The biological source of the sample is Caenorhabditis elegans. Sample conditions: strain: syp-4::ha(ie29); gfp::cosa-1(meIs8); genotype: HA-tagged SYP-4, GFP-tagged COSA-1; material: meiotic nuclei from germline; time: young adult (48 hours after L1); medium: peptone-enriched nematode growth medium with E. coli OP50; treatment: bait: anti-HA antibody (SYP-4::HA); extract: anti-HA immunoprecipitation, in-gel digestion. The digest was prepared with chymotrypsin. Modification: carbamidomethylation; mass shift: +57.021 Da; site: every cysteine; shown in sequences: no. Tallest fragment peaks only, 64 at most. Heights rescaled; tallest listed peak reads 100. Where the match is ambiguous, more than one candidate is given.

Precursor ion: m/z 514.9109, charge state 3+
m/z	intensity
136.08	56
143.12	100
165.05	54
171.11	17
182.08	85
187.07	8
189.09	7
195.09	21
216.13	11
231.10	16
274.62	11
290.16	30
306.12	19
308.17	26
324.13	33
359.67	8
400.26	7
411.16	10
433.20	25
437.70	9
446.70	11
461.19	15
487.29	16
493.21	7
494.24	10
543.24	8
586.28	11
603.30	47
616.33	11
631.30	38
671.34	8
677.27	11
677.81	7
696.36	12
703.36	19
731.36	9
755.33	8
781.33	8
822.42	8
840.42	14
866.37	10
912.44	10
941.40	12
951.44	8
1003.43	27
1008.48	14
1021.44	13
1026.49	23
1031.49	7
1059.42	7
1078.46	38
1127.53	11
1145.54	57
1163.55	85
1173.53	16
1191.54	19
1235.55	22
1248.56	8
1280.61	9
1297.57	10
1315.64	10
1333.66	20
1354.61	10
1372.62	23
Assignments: 136.08: imm(Y) | 143.12: a2 | 171.11: b2 | 182.08: y1 | 290.16: b3-H2O | 306.12: int(HGE-H2O) | 308.17: b3 | 324.13: int(HGE) | 359.67: b7²⁺ | 411.16: int(GEHS) | 461.19: int(HGEH) | 494.24: b5 | 603.30: a6 | 631.30: b6 | 677.81: y12-H2O²⁺ | 696.36: y6 | 912.44: y8 | 1031.49: y9-H2O | 1163.55: a11 | 1173.53: b11-H2O | 1191.54: b11 | 1235.55: y11 | 1248.56: b12 | 1354.61: y12-H2O | 1372.62: y12
Possible identities: {"GIHGEHSESKEGIY": "99%"}
Molecular formula: C66H99N19O24
Cleavages seen: 9 of 13
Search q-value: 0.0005
Protein: Probable arginine kinase ZC434.8 (ZC434.8, Q27535)
Position in protein: 313-326
Order taken from the database: G1-I2, G4-E5, S9-E11